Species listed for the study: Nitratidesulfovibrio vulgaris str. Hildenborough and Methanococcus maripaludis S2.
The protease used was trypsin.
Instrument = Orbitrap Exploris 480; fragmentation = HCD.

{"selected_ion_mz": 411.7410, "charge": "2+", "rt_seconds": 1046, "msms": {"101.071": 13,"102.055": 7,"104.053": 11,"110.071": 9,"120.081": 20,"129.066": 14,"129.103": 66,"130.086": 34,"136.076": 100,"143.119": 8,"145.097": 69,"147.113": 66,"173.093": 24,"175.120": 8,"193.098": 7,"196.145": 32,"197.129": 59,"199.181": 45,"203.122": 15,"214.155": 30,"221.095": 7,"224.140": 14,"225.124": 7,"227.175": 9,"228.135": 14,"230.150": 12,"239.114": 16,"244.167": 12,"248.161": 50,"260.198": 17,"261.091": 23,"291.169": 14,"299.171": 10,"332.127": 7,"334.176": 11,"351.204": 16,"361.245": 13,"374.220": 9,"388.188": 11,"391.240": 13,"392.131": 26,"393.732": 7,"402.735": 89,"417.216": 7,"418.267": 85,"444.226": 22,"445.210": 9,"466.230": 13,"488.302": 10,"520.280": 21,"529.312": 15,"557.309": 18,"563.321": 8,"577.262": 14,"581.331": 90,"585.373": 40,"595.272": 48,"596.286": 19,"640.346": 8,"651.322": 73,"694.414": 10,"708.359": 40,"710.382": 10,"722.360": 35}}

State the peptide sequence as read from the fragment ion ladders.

The precursor sits at m/z 411.7410 with charge 2+, so the neutral mass is 821.467 Da.

Reading from the C-terminal end, the y series starts at water plus a proton (19.018):
y1 147.113: +128.095 = K
y2 248.161: +101.048 = T
y3 361.245: +113.084 = L/I
y4 418.267: +57.022 = G
y5 581.331: +163.064 = Y
y6 694.414: +113.083 = L/I
Mass difference, last y ion to MH+: 128.06 = Q

The peptide assignment is QIYGLTK, for which the calculated mass is 821.465 Da. Note that the steps do not separate L from I.

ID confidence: 0.99
Peaks accounted for: 147.113 [y1], 248.161 [y2], 361.245 [y3], 418.267 [y4], 581.331 [y5], 291.169 [y5²⁺], 694.414 [y6], 129.103 [y1-H2O], 130.086 [y1-NH3], 230.150 [y2-H2O], 563.321 [y5-H2O], 224.140 [b2-H2O], 225.124 [b2-NH3], 388.188 [b3-NH3], 444.226 [b4-H2O], 445.210 [b4-NH3], 557.309 [b5-H2O], 101.071 [a1], 214.155 [a2], 402.735 [p-H2O²⁺], 193.098 [int(YG-CO)], 221.095 [int(YG)], 334.176 [int(IYG)], 136.076 [Y immonium]